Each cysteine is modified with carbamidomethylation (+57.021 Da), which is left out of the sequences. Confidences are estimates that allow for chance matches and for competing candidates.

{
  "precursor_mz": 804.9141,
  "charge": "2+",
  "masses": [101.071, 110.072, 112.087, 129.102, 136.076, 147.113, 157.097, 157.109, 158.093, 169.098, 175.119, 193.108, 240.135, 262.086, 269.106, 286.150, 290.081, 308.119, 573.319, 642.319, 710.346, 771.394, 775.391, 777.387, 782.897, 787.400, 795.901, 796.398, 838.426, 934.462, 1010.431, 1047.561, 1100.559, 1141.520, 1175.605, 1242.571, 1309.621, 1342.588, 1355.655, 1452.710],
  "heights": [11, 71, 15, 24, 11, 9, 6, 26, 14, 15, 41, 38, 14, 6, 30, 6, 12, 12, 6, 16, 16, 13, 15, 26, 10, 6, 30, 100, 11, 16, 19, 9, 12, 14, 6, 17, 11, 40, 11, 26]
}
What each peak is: precursor-NH3(2+) 796.398 | y1 175.119 | precursor-H2O(2+) 795.901 | y13 1452.710 | y1-H2O 157.109 | y11 1242.571 | b8 934.462 | imm(R-NH3) 112.087 | y1-NH3 158.093 | y10 1141.520 | b7 771.394 | imm(Q) 101.071 | y7 838.426 | imm(Y) 136.076 | y12 1355.655 | b9 1047.561 | y3-NH3 286.150 | b10 1175.605
Ranked matches:
1. RPLTSSEYIQMAGR (99%)
Modified residues: none
Calculated monoisotopic mass: 1607.8090 Da
Error: +2.9 ppm
Bonds covered: 9 of 13
Protein's organism: Neurospora crassa
Residues whose order the peaks leave open: S5-E7, M11-G13

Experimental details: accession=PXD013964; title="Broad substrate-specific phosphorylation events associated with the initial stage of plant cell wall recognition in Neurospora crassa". The biological material was derived from Neurospora crassa. The sample: strain: FGSC 2489; genotype: wild type; medium: Vogel's salts, pre-grown on 2% sucrose; treatment: glucomannodextrins; dose: 2 mM; time: 2 minute. Proteolysis was carried out with trypsin. These spectra were measured on Q Exactive.